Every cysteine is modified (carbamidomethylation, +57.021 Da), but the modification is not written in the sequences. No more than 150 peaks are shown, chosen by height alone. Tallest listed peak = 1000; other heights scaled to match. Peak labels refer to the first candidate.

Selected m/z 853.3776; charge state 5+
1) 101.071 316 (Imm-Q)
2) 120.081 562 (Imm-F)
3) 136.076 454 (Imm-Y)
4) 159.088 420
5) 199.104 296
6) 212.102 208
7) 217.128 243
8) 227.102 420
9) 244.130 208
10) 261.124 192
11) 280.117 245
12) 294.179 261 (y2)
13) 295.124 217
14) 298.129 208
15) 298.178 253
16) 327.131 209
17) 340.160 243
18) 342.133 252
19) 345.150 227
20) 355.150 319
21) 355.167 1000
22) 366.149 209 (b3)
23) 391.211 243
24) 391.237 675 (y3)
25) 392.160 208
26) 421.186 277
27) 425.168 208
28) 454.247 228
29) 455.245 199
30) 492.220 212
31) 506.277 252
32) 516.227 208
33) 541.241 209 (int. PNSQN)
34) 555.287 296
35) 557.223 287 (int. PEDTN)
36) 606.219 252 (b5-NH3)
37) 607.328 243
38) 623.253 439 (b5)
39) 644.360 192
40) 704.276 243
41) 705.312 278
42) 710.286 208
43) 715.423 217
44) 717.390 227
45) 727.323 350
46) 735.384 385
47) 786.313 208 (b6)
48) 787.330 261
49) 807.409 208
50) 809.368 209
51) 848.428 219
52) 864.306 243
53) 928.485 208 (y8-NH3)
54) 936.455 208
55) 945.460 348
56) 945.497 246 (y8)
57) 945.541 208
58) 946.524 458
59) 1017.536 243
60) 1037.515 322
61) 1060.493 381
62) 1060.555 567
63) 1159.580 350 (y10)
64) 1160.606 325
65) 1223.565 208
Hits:
1. MAYQEYPNSQNWPEDTNFCFQPEQVVDPIQTDPFK (confidence 60%)

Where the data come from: Source organism: Homo sapiens. Digestion was done with trypsin. Acquisition instrument: TripleTOF 5600.